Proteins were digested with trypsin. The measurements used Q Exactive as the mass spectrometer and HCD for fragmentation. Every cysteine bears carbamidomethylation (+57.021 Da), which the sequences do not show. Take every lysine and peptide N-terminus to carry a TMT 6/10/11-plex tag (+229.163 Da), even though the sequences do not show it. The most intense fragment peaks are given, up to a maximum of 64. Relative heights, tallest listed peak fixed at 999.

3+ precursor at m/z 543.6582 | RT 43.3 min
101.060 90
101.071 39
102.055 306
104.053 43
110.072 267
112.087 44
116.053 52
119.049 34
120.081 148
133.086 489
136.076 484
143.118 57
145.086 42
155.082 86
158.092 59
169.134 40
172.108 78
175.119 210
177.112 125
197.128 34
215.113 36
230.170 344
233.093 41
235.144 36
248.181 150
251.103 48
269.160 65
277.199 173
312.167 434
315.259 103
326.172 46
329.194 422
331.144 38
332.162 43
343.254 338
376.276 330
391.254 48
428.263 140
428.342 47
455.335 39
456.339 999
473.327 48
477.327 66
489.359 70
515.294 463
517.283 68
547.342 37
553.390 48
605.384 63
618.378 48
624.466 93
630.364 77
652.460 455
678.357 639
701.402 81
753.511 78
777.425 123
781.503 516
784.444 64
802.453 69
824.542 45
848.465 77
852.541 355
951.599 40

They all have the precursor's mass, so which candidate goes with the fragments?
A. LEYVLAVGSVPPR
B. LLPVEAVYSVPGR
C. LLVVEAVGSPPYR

B
Tally of matched b and y ions: 2 for A, 13 for B and 3 for C.

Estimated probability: 99%
Identified fragments:
ion	m/z
E immonium	102.055
R-NH3 immonium	112.087
Y immonium	136.076
internal PG	155.082
y1-NH3	158.092
internal PV-CO	169.134
y1	175.119
internal PV	197.128
y2-NH3	215.113
whole tag	230.170
internal YS-H2O	233.093
internal YS	251.103
y3-NH3	312.167
a1	315.259
internal PVE	326.172
y3	329.194
b1	343.254
y4	428.263
a2	428.342
b2	456.339
y5	515.294
b3	553.390
a4	624.466
b4	652.460
y6	678.357
a5	753.511
y7	777.425
b5	781.503
a6	824.542
y8	848.465
b6	852.541